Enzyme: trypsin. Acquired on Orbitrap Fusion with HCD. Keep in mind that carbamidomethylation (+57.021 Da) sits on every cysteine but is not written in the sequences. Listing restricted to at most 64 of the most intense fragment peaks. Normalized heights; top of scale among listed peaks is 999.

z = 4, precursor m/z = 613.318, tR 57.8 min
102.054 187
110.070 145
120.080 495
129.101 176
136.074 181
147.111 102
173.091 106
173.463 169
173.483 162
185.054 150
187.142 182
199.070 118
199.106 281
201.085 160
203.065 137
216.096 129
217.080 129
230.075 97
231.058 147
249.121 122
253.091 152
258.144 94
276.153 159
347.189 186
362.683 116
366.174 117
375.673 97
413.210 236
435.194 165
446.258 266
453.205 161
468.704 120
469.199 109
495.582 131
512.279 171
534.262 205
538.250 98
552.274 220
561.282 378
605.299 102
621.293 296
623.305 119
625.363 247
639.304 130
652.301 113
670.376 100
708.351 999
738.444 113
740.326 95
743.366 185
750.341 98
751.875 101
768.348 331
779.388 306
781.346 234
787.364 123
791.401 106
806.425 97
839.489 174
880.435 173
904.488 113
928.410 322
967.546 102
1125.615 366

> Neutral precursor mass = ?
2449.243 Da, found by subtracting 1.00728 from the m/z and multiplying the difference by 4.

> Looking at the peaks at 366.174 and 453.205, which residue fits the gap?
The residue mass of serine (S) is 87.032, which matches the gap of 87.031.

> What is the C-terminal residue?
Lysine, written K.

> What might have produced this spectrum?
HDLSVSEAGSQTISAQTIIVHEK
P(correct): 0.99
Not ruled out: none in contention

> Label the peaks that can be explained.
1125.615 is y10, 768.348 is b7, 621.293 is b6-H2O, 625.363 is y5, 413.210 is y3, 552.274 is b5, 534.262 is b5-H2O, 102.054 is imm(E), 129.101 is y1-H2O, 839.489 is y7, 512.279 is y4, 435.194 is b4-H2O, 453.205 is b4, 276.153 is y2, 253.091 is b2, 110.070 is imm(H), 639.304 is b6, 216.096 is int AGS, 366.174 is b3, 738.444 is y6, 967.546 is y8, 147.111 is y1, 670.376 is y12^2, 750.341 is b7-H2O, 806.425 is y15^2, 375.673 is b7-H2O^2, 258.144 is y2-H2O

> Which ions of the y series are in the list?
y1, y2, y3, y4, y5, y6, y7, y8, y10, y12 and y15.

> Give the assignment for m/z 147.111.
Ion: y1. m/z: 147.111. Corresponds to the last residue (K), charge 1+.

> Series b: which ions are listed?
b2, b3, b4, b5, b6 and b7.

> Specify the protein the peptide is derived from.
Chymotrypsin-like elastase family member 2A (ROHU_016458, A0A498NJT1), residues 88 to 110 (other genes whose proteins hold it: 1).